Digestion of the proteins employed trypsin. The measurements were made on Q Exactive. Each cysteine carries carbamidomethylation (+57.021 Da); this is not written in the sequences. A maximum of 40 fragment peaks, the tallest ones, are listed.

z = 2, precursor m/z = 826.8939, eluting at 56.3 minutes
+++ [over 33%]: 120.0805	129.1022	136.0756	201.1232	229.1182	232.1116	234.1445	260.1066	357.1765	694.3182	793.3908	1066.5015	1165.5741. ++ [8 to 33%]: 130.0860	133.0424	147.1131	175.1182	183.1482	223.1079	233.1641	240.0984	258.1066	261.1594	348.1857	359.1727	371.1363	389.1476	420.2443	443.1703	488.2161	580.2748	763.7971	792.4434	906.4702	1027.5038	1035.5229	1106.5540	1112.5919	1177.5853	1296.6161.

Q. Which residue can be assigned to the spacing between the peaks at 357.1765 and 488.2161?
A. The separation is 131.0396, consistent with methionine (M) at residue mass 131.0405.

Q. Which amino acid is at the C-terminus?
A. Lysine, symbol K.

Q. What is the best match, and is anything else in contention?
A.
#1 VEQMVCLVNCSVSK (high, 99%)

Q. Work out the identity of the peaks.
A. 147.1131 [y1], 234.1445 [y2], 420.2443 [y4], 580.2748 [y5], 694.3182 [y6], 793.3908 [y7], 906.4702 [y8], 1066.5015 [y9], 1165.5741 [y10], 1296.6161 [y11], 229.1182 [b2], 357.1765 [b3], 488.2161 [b4], 129.1022 [y1-H2O], 130.0860 [y1-NH3], 201.1232 [a2], 232.1116 [internal-QM-CO], 240.0984 [internal-EQ-H2O], 258.1066 [internal-EQ], 260.1066 [internal-QM], 359.1727 [internal-QMV], 371.1363 [internal-EQM-H2O], 389.1476 [internal-EQM], 133.0424 [imm(C(cam))]

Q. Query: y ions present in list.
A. y1, y2, y4, y5, y6, y7, y8, y9, y10 and y11.